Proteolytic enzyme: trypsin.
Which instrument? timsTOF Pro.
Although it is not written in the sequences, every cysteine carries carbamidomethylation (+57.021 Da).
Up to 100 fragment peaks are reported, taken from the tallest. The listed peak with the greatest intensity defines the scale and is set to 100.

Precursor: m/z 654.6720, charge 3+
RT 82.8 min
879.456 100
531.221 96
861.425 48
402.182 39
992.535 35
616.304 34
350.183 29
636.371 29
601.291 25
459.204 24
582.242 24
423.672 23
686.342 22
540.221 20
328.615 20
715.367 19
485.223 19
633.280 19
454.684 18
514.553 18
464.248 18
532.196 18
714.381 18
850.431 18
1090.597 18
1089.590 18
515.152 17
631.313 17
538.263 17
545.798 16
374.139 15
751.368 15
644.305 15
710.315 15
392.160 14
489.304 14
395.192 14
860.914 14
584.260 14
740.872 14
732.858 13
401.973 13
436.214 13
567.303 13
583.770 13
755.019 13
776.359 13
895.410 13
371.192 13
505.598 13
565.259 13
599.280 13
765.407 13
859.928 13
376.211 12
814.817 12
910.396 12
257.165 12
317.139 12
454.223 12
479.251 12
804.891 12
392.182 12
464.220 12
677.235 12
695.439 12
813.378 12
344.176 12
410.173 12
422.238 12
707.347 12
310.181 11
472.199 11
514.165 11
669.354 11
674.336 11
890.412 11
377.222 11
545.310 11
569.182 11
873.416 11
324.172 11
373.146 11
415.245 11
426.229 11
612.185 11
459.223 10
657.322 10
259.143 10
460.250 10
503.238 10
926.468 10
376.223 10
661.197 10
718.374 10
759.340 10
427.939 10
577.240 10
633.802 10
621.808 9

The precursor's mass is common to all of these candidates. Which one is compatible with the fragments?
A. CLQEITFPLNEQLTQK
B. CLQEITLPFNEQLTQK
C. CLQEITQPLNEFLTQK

C, CLQEITQPLNEFLTQK. b and y ion matches: 5 for A, 5 for B and 12 for C.

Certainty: 0.99
Assigned peaks: 879.456 y7+, 531.221 b4+, 402.182 b3+, 992.535 y8+, 636.371 y5+, 714.381 int PLNEFL, 1090.597 y9+ isotope, 1089.590 y9+, 644.305 b5+, 489.304 y4+, 371.192 int LQE, 765.407 y6+, 310.181 y5-NH3++, 545.310 y9++, 873.416 b7+, 376.223 y3+